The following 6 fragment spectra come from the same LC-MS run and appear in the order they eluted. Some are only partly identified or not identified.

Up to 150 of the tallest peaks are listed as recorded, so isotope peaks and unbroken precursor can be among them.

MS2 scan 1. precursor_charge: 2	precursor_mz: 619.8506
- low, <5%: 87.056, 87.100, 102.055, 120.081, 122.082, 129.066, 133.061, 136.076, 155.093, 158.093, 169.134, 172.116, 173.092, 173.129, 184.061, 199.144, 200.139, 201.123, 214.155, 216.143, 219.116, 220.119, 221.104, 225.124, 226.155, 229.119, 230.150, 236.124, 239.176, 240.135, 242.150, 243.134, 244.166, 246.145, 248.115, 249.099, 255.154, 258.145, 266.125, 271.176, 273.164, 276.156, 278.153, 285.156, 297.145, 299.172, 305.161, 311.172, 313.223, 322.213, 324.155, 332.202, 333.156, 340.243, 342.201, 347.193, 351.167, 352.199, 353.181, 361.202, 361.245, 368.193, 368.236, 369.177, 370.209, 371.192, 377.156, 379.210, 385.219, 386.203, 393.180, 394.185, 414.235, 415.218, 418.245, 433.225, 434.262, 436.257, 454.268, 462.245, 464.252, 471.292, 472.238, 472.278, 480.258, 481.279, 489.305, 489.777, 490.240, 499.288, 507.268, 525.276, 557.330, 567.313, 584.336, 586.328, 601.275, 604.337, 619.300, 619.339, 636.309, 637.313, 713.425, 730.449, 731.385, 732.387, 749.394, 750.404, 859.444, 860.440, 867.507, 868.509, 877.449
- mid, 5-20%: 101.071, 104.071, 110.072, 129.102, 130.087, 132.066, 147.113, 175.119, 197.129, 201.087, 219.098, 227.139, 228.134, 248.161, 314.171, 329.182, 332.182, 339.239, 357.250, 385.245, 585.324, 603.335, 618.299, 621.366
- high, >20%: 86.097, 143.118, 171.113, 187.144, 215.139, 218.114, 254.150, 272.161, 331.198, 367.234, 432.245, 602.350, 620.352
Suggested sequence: ELQHQIQLTK with an M+1 precursor
Confidence: highly likely
Matched peaks: 86.097 is imm(L/I), 87.100 is imm(L/I) isotope, 101.071 is imm(Q), 102.055 is a(1), 110.072 is imm(H), 129.102 is y(1)-H2O, 130.087 is y(1)-NH3, 147.113 is y(1), 215.139 is a(2), 216.143 is a(2) isotope, 225.124 is b(2)-H2O, 230.150 is y(2)-H2O, 243.134 is b(2), 248.161 is y(2), 353.181 is b(3)-H2O, 361.245 is y(3), 371.192 is b(3), 471.292 is y(4)-H2O, 472.278 is y(4)-NH3, 489.305 is y(4), 489.777 is y(8)-NH3++, 490.240 is b(4)-H2O, 636.309 is b(5), 637.313 is b(5) isotope, 713.425 is y(6)-NH3, 730.449 is y(6), 731.385 is b(6)-H2O, 732.387 is b(6)-H2O isotope, 749.394 is b(6), 750.404 is b(6) isotope, 859.444 is b(7)-H2O, 867.507 is y(7), 868.509 is y(7) isotope, 877.449 is b(7)

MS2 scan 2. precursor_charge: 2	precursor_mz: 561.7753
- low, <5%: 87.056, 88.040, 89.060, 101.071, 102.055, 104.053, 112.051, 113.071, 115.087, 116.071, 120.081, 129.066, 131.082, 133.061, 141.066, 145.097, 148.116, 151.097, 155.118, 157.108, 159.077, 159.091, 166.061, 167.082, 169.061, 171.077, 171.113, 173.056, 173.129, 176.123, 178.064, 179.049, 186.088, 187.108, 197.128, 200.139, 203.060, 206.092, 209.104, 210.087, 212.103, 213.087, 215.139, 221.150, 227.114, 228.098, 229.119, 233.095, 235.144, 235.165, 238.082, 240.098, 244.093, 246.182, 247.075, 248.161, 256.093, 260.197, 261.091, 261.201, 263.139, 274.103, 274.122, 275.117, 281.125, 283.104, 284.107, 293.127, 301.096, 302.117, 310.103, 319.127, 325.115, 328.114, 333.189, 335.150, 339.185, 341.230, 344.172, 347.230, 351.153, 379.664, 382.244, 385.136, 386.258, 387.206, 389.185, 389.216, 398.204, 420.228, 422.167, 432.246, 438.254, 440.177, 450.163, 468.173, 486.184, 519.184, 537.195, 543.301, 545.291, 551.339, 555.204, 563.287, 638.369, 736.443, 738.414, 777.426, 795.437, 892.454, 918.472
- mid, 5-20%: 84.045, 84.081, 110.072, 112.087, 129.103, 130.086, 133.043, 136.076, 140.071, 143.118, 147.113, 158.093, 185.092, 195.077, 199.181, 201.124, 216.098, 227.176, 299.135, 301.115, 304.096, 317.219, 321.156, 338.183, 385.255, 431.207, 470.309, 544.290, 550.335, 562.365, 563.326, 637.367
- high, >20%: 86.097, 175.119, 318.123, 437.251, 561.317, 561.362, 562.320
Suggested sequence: ET[-18.0106]DGTSIVYR
Confidence: about even
Also possible: E[-18.0106]TDGTSIVYR, less likely; ETD[-18.0106]GTSIVYR, less likely
The doubt is over which residue is modified.
Matched peaks (top candidate): 84.045 is imm(E-H2O), 86.097 is imm(L/I), 88.040 is imm(D), 102.055 is a(1), 112.087 is imm(R-NH3), 136.076 is imm(Y), 157.108 is y(1)-H2O, 158.093 is y(1)-NH3, 175.119 is y(1), 176.123 is y(1) isotope, 185.092 is a(2), 195.077 is b(2)-H2O, 213.087 is b(2), 238.082 is int. T[-18.0106]DG-H2O, 256.093 is int. T[-18.0106]DG, 274.103 is int. DGT, 310.103 is b(3)-H2O, 321.156 is y(2)-NH3, 328.114 is b(3), 338.183 is y(2), 339.185 is y(2) isotope, 385.136 is b(4), 389.216 is y(7)-H2O++, 420.228 is y(3)-NH3, 437.251 is y(3), 438.254 is y(3) isotope, 468.173 is b(5)-H2O, 486.184 is b(5), 550.335 is y(4), 551.339 is y(4) isotope, 555.204 is b(6)-H2O, 637.367 is y(5), 638.369 is y(5) isotope, 738.414 is y(6), 777.426 is y(7)-H2O, 795.437 is y(7), 892.454 is y(8)-H2O

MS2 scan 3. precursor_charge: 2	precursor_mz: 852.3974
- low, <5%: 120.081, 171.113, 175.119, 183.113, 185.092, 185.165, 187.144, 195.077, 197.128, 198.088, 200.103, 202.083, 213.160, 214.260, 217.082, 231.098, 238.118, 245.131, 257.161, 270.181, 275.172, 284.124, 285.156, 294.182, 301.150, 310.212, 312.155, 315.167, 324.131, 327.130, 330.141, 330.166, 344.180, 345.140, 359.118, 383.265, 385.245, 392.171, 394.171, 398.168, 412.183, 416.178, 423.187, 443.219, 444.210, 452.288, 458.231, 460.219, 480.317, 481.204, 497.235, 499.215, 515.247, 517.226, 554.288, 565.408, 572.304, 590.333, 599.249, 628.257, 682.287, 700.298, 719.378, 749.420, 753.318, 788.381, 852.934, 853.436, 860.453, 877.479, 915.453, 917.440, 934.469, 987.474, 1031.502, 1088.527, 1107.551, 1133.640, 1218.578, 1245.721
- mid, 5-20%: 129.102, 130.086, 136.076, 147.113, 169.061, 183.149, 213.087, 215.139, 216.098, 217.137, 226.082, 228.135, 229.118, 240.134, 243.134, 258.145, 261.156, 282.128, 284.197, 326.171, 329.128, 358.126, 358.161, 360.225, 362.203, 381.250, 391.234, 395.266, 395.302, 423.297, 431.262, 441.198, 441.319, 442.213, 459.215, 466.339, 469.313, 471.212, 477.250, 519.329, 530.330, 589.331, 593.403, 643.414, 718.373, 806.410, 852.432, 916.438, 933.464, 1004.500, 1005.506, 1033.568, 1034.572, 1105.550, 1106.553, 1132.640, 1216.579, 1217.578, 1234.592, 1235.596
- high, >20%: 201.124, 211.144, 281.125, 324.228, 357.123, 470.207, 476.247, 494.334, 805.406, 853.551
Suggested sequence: AN[-17.0265]GMIETAQSEINSQK
Confidence: more likely than not
Matched peaks: 129.102 is y(1)-H2O, 130.086 is y(1)-NH3, 147.113 is y(1), 169.061 is b(2), 198.088 is a(3), 226.082 is b(3), 257.161 is y(2)-H2O, 258.145 is y(2)-NH3, 275.172 is y(2), 301.150 is int. TAQ, 312.155 is int. SEI-H2O, 315.167 is int. INS, 326.171 is int. IET-H2O, 327.130 is int. QSE-H2O, 329.128 is a(4), 330.141 is int. NSQ, 330.166 is int. SEI, 344.180 is int. IET, 345.140 is int. QSE, 357.123 is b(4), 358.126 is b(4) isotope, 362.203 is y(3), 416.178 is int. AQSE, 442.213 is a(5), 443.219 is a(5) isotope, 444.210 is int. SEIN, 458.231 is y(4)-H2O, 459.215 is y(4)-NH3, 460.219 is y(4)-NH3 isotope, 470.207 is b(5), 471.212 is b(5) isotope, 476.247 is y(4), 477.250 is y(4) isotope, 572.304 is y(5)-NH3, 589.331 is y(5), 590.333 is y(5) isotope, 599.249 is b(6), 682.287 is b(7)-H2O, 700.298 is b(7), 718.373 is y(6), 719.378 is y(6) isotope, 753.318 is b(8)-H2O, 788.381 is y(7)-NH3, 805.406 is y(7), 806.410 is y(7) isotope, 915.453 is y(8)-H2O, 916.438 is y(8)-NH3, 917.440 is y(8)-NH3 isotope, 933.464 is y(8), 934.469 is y(8) isotope, 987.474 is y(9)-NH3, 1004.500 is y(9), 1005.506 is y(9) isotope, 1088.527 is y(10)-NH3, 1105.550 is y(10), 1106.553 is y(10) isotope, 1107.551 is y(10) 2nd isotope, 1216.579 is y(11)-H2O, 1217.578 is y(11)-H2O isotope, 1218.578 is y(11)-H2O 2nd isotope, 1234.592 is y(11), 1235.596 is y(11) isotope

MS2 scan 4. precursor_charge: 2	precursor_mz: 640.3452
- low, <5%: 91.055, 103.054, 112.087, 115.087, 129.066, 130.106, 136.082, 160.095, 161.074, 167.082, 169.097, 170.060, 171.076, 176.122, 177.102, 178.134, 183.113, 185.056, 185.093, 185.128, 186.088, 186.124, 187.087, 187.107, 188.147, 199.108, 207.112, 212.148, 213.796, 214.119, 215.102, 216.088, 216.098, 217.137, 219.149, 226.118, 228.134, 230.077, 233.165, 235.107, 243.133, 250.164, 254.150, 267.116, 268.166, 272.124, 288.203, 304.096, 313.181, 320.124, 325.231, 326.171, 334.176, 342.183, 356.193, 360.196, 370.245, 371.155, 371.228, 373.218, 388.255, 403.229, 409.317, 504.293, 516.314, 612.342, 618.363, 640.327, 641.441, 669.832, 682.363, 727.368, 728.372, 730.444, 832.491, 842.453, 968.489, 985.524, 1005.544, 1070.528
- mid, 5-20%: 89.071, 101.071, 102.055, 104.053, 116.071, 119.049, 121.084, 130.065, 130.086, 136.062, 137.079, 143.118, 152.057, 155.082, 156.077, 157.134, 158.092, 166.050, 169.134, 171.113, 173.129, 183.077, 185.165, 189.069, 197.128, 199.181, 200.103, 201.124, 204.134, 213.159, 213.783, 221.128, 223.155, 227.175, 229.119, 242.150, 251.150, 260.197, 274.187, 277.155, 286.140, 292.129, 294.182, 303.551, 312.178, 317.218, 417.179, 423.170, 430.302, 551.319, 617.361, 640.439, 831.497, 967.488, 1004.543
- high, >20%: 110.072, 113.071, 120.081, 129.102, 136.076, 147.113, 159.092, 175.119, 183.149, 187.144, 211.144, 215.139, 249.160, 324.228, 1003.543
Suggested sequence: YLGDTLTILDR
Confidence: more likely than not
Matched peaks: 112.087 is imm(R-NH3), 136.076 is imm(Y), 137.079 is imm(Y) isotope, 158.092 is y(1)-NH3, 175.119 is y(1), 176.122 is y(1) isotope, 249.160 is a(2), 250.164 is a(2) isotope, 277.155 is b(2), 286.140 is int. LGD, 334.176 is b(3), 403.229 is y(3), 516.314 is y(4), 617.361 is y(5), 618.363 is y(5) isotope, 730.444 is y(6), 831.497 is y(7), 985.524 is y(9)-H2O, 1003.543 is y(9), 1004.543 is y(9) isotope, 1005.544 is y(9) 2nd isotope

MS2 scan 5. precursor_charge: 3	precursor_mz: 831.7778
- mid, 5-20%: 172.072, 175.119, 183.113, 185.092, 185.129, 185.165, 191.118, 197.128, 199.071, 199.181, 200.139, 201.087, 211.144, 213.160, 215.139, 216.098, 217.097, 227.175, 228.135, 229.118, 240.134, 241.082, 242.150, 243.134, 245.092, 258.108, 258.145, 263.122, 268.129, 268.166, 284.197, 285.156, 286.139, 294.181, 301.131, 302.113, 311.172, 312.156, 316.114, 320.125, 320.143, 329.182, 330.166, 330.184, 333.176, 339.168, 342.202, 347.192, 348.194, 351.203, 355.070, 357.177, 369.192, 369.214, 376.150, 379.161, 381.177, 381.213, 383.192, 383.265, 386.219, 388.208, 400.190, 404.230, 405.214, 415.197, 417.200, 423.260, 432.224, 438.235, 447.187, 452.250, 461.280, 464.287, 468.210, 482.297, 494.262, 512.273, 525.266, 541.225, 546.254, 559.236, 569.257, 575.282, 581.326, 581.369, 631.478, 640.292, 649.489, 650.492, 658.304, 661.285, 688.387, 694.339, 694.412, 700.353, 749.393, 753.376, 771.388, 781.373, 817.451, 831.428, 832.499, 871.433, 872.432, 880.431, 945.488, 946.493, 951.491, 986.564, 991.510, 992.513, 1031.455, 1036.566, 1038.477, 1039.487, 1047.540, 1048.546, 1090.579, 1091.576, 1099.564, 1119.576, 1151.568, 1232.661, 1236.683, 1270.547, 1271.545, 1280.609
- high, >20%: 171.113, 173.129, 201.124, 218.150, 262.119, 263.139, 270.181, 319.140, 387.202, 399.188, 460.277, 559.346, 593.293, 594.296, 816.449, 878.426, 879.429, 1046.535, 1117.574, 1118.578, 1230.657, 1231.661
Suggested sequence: SIESIFASSPGLTIVIPSTPYDAK
Confidence: highly likely
Matched peaks: 173.129 is a(2), 183.113 is b(2)-H2O, 200.139 is y(2)-H2O, 201.124 is b(2), 218.150 is y(2), 268.129 is int. PST-H2O, 268.166 is int. PGL, 286.139 is int. PST, 312.156 is b(3)-H2O, 330.166 is b(3), 330.184 is int. SIF-H2O, 333.176 is y(3), 348.194 is int. SIF, 369.214 is int. PGLT, 376.150 is int. PYD, 383.192 is int. PSTP, 399.188 is b(4)-H2O, 400.190 is b(4)-H2O isotope, 417.200 is b(4), 447.187 is int. PYDA, 482.297 is int. PGLTI, 512.273 is b(5)-H2O, 546.254 is int. PSTPY, 575.282 is y(5)-H2O, 581.369 is int. PGLTIV, 593.293 is y(5), 594.296 is y(5) isotope, 661.285 is int. PSTPYD, 694.339 is y(6), 781.373 is y(7), 878.426 is y(8), 879.429 is y(8) isotope, 880.431 is y(8) 2nd isotope, 991.510 is y(9), 992.513 is y(9) isotope, 1090.579 is y(10), 1091.576 is y(10) isotope

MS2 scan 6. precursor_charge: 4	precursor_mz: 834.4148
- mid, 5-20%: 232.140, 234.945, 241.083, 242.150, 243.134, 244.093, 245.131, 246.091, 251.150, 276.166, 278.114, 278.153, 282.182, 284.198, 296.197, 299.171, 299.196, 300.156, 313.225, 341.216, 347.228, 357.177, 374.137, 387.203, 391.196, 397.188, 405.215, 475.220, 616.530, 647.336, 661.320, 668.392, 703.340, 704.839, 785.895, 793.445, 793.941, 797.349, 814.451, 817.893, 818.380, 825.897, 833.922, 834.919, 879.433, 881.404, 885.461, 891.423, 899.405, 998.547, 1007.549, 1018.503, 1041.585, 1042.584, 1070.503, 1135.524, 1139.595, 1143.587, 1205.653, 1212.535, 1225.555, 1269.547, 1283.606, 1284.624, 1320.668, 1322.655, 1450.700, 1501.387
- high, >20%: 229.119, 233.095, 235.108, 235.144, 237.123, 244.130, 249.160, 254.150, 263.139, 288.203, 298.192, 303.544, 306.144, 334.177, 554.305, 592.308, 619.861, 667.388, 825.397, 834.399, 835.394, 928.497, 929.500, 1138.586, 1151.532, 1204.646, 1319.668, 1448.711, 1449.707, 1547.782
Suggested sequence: VYAAVN[+0.9840]GLFHNYHLDAVEDYINFLHEIR with an M+1 precursor
Confidence: more likely than not
Also possible: VYAAVNGLFHN[+0.9840]YHLDAVEDYINFLHEIR with an M+1 precursor, less likely
Matched peaks (top candidate): 235.144 is a(2), 242.150 is int. AAV, 263.139 is b(2), 288.203 is y(2), 300.156 is int. LDA, 306.144 is int. YAA, 334.177 is b(3), 357.177 is int. AAVN[+0.9840], 387.203 is b(4)-H2O, 391.196 is int. YIN, 405.215 is b(4), 554.305 is y(4), 667.388 is y(5), 668.392 is y(5) isotope, 814.451 is y(6), 928.497 is y(7), 929.500 is y(7) isotope, 1041.585 is y(8), 1042.584 is y(8) isotope, 1204.646 is y(9), 1205.653 is y(9) isotope, 1319.668 is y(10), 1320.668 is y(10) isotope, 1448.711 is y(11), 1449.707 is y(11) isotope, 1450.700 is y(11) 2nd isotope, 1547.782 is y(12)

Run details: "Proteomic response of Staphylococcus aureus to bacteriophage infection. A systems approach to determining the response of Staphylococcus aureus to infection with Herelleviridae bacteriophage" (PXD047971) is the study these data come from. Organism of origin: Staphylococcus aureus. The study asks how a phage-resistant clinical Staphylococcus aureus strain of sequence type 239 responds to infection with a Herelleviridae phage. Exponential cultures were either infected with phage vB_SauM-515A1 at MOI 10 or left uninfected for 30 min, in three biological replicates, and analysed by proteomics alongside transcriptomics. Cells were lysed with lysostaphin and deoxycholate, reduced with TCEP, alkylated with chloroacetamide, precipitated with chloroform-methanol, digested with trypsin and desalted on C18. Analysis was by nanoLC reversed-phase C18 on a Q Exactive HF-X with nano-ESI. Sample details: strain: SA191REV (sequence type 239); material: cells; medium: LB. Digested with trypsin.